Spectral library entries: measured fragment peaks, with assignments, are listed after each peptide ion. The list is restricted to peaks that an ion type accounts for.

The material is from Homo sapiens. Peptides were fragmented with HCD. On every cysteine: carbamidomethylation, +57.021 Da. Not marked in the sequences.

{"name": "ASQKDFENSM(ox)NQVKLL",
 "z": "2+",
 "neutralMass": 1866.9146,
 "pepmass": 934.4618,
 "peakList": [[101.0708, 402, "imm. Q"], [159.0752, 112, "b2"], [216.0978, 87, "SQ internal"], [228.1701, 282, "VK internal"], [243.1079, 97, "NQ internal"], [245.1837, 94, "y2"], [257.1618, 105, "QK internal"], [269.1236, 284, "b3-H2O"], [287.1353, 149, "b3"], [342.1753, 103, "NQV internal"], [344.1925, 88, "SQK internal"], [373.2806, 1000, "y3"], [415.2291, 93, "b4"], [472.3493, 163, "y4"], [512.2452, 167, "b5-H2O"], [530.2560, 465, "b5"], [600.4056, 89, "y5"], [626.2452, 64, "b11-NH3 2+"], [634.7642, 221, "b11 2+"], [677.3234, 246, "b6"], [690.2823, 189, "b12-NH3 2+"], [698.7930, 295, "b12 2+"], [714.4588, 101, "y6"], [748.3152, 98, "b13 2+"], [748.8195, 109, "b13 2+ iso1"], [791.4108, 81, "y13 2+"], [806.3647, 330, "b7"], [860.4121, 151, "b15-NH3 2+"], [868.9175, 237, "b15 2+"], [869.4187, 281, "b15 2+ iso1"], [898.9338, 77, "y15 2+"], [902.4657, 430, "p-CH4SO 2+"], [920.4095, 217, "b8"], [925.4621, 69, "p-H2O 2+"], [925.9561, 276, "p-NH3 2+"], [948.5159, 116, "y8"], [1007.4502, 79, "b9"], [1062.5605, 202, "y9"], [1127.6090, 104, "y10-CH4SO"], [1191.6014, 144, "y10"], [1268.5293, 131, "b11"], [1332.5726, 85, "b12-CH4SO"], [1338.6667, 219, "y11"], [1389.7073, 228, "y12-CH4SO"], [1396.5842, 176, "b12"], [1431.6510, 149, "b13-CH4SO"], [1436.6730, 61, "y12-NH3"], [1453.6906, 319, "y12"], [1478.6119, 109, "b13-NH3"], [1495.6416, 279, "b13"], [1517.7957, 59, "y13-CH4SO"]]}
Confidence: 99%